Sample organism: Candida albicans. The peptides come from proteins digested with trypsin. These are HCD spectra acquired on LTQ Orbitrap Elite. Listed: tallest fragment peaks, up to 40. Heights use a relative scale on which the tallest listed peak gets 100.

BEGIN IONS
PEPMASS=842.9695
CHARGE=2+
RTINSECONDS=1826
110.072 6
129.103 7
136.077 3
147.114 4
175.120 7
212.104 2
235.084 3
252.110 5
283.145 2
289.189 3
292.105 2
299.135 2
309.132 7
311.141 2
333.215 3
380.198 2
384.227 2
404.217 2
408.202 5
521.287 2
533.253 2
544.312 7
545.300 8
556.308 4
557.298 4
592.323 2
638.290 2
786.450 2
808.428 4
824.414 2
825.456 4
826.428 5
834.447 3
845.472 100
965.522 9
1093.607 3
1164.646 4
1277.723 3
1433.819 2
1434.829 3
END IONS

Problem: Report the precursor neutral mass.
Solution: Applying (m/z − 1.00728) × 2 yields 1683.924 Da.

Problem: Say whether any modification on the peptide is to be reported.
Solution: No, nothing to report.

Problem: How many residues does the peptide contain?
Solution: Residue count: 15.

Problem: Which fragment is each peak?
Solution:
- 175.120: y1 +R
- 965.522: y8
- 1093.607: y9 +K
- 1164.646: y10 +A
- 1277.723: y11 +L
- 1433.819: y13 +GV
- 252.110: b2 +NH
- 309.132: b3 +G
- 408.202: b4 +V
- 521.287: b5 +L
- 592.323: b6 +A
- 235.084: b2-NH3
- 292.105: b3-NH3
- 834.447: p-NH3++
- 110.072: immonium H
- 1434.829: y13 M+1

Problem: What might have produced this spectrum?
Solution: NHGVLAKPTHDNIIR
Estimated probability: 0.99